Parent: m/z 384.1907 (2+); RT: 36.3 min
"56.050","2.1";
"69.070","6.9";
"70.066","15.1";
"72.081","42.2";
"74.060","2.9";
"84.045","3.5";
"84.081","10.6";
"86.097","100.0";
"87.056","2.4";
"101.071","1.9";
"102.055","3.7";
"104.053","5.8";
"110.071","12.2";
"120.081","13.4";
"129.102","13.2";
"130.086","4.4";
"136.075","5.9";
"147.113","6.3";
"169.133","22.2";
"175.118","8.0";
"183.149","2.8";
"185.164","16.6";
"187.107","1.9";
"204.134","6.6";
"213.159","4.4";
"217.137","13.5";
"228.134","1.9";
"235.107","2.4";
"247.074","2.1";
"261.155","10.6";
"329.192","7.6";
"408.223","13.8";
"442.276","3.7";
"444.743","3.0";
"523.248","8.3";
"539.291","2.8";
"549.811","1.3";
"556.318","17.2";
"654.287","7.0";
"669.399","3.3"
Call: IMDFGGK
ID confidence: 0.99
Mass error: -2.0 ppm
Share of listed intensity explained: 53%
Bond coverage: 6 of 6
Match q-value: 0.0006
Protein: ATP synthase subunit alpha (PANT1444_LOCUS12578, A0A7S0HS29)
Protein positions: 67-73
Neutral mass: 766.367 Da
Annotation: immonium K-NH3 = 84.081; immonium L/I = 86.097; immonium M = 104.053; immonium F = 120.081; y1-H2O+ = 129.102; y1-NH3+ = 130.086; y1+ = 147.113; y2-NH3+ = 187.107; y2+ = 204.134; a2+ = 217.137; int(MD) = 247.074; y3+ = 261.155; y4+ = 408.223; y5+ = 523.248; y6+ = 654.287

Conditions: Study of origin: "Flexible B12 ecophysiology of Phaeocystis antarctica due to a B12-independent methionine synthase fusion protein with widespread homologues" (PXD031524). Origin (species): Phaeocystis antarctica. Proteolysis was carried out with trypsin. For these measurements the instrument was Q Exactive.